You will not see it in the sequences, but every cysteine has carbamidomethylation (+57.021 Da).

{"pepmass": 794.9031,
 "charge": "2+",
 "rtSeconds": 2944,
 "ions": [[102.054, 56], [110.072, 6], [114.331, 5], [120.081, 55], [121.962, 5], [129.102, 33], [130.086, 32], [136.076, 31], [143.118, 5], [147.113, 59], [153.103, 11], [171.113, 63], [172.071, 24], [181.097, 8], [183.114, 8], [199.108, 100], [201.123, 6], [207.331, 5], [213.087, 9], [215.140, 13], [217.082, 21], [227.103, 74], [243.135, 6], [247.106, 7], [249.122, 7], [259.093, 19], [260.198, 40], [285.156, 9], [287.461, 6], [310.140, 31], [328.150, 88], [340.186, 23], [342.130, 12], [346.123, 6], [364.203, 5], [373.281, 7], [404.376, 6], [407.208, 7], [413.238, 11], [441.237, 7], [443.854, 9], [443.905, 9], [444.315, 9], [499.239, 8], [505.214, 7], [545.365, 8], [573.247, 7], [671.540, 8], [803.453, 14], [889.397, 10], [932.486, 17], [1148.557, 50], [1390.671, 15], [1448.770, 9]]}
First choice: TPELSEEEETALIK, high, 99%
Modified residues: none | Calculated mass: 1587.7879 Da | Precursor error: +2.3 ppm | Bonds covered: 10 of 13 | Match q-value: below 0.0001 | Observed mass: 1587.792 Da | Residues whose order the peaks leave open: T1-P2, S5-E6
Fragment annotation:
mz,ion
147.11,y1+
260.20,y2+
373.28,y3+
444.32,y4+
545.37,y5+
803.45,y7+
932.49,y8+
1148.56,y10+
1390.67,y12+
199.11,b2+
328.15,b3+
441.24,b4+
129.10,y1-H2O+
130.09,y1-NH3+
181.10,b2-H2O+
310.14,b3-H2O+
171.11,a2+
413.24,a4+
183.11,internal-LS-H2O
201.12,internal-LS
215.14,internal-EL-CO
217.08,internal-SE
227.10,internal-PE
243.14,internal-EL
259.09,internal-EE
340.19,internal-PEL
346.12,internal-SEE
102.05,imm E

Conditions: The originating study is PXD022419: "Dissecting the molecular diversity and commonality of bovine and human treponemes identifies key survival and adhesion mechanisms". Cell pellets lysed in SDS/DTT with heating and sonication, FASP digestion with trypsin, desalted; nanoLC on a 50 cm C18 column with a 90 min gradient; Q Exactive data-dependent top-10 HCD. Conditions of this sample: material: cell pellet. Digestion: trypsin. The instrument in this experiment was Q Exactive.